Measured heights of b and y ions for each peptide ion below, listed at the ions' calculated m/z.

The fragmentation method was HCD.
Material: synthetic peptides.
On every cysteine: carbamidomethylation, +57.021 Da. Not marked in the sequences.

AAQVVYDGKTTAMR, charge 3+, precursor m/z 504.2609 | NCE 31
136.074(37) <immonium Y>
143.081(36) <b2>
175.119(21) <y1>
271.140(37) <b3>
290.150(1) <y5^2>
306.159(4) <y2>
354.197(3) <y6^2>
370.208(9) <b4>
377.197(8) <y3>
382.708(34) <y7^2>
440.221(33) <y8^2>
478.244(19) <y4>
521.753(100) <y9^2>
571.287(91) <y10^2>
579.292(44) <y5>
620.821(72) <y11^2>
684.851(15) <y12^2>
707.387(6) <y6>
720.369(8) <y13^2>
764.408(23) <y7>
879.435(26) <y8>
1042.499(25) <y9>
1141.567(9) <y10>

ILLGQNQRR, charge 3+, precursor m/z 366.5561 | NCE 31
175.119(13) <y1>
227.175(9) <b2>
287.164(1) <y4^2>
351.194(2) <y5^2>
379.704(23) <y6^2>
436.246(100) <y7^2>
492.789(56) <y8^2>
573.322(1) <y4>
758.402(3) <y6>

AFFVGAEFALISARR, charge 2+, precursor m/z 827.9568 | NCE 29
175.119(75) <y1>
219.113(50) <b2>
366.181(100) <b3>
645.370(25) <y12^2>
718.904(75) <y13^2>
1190.664(50) <y11>

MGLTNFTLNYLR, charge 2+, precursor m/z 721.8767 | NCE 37
175.119(41) <y1>
189.069(61) <b2>
288.203(13) <y2>
302.153(22) <b3>
403.201(7) <b4>
451.266(16) <y3>
517.244(2) <b5>
565.309(32) <y4>
664.312(1) <b6>
678.393(47) <y5>
779.441(100) <y6>
926.509(61) <y7>
1040.552(62) <y8>
1141.600(54) <y9>
1254.684(4) <y10>
1311.706(11) <y11>

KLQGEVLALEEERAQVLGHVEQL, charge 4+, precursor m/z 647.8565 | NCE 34
132.102(33) <y1>
242.186(6) <b2>
260.160(11) <y2>
370.245(6) <b3>
384.734(8) <b7^2>
389.203(2) <y3>
420.253(8) <b8^2>
427.266(3) <b4>
488.271(5) <y4>
556.309(33) <b5>
625.330(21) <y5>
655.377(100) <b6>
682.352(16) <y6>
701.052(11) <b19^3>
734.074(3) <b20^3>
754.397(32) <y13^2>
768.461(51) <b7>
777.089(8) <b21^3>
783.928(4) <b14^2>
795.436(8) <y7>
818.918(35) <y14^2>
819.775(10) <b22^3>
839.499(61) <b8>
847.957(12) <b15^2>
875.460(17) <y15^2>
894.504(6) <y8>
897.491(5) <b16^2>
910.979(14) <y16^2>
952.583(7) <b9>
954.033(4) <b17^2>
982.544(8) <b18^2>

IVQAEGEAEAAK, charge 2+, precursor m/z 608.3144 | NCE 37
147.113(30) <y1>
213.160(61) <b2>
218.150(38) <y2>
289.187(72) <y3>
341.218(37) <b3>
412.255(7) <b4>
418.230(42) <y4>
489.267(78) <y5>
502.238(2) <y10^2>
618.309(18) <y6>
675.331(97) <y7>
804.373(59) <y8>
875.411(100) <y9>
1003.469(31) <y10>
1102.537(8) <y11>

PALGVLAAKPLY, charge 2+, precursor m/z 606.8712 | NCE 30
169.097(100) <b2>
182.081(7) <y1>
282.181(44) <b3>
295.165(5) <y2>
339.203(47) <b4>
392.218(56) <y3>
411.266(5) <b9^2>
438.271(48) <b5>
459.792(5) <b10^2>
516.334(7) <b11^2>
520.313(20) <y4>
551.355(20) <b6>
591.350(17) <y5>
622.392(15) <b7>
662.387(33) <y6>
693.429(13) <b8>
775.471(60) <y7>
821.524(11) <b9>
874.540(10) <y8>
931.561(37) <y9>
1031.661(3) <b11>
1044.645(28) <y10>
1115.682(10) <y11>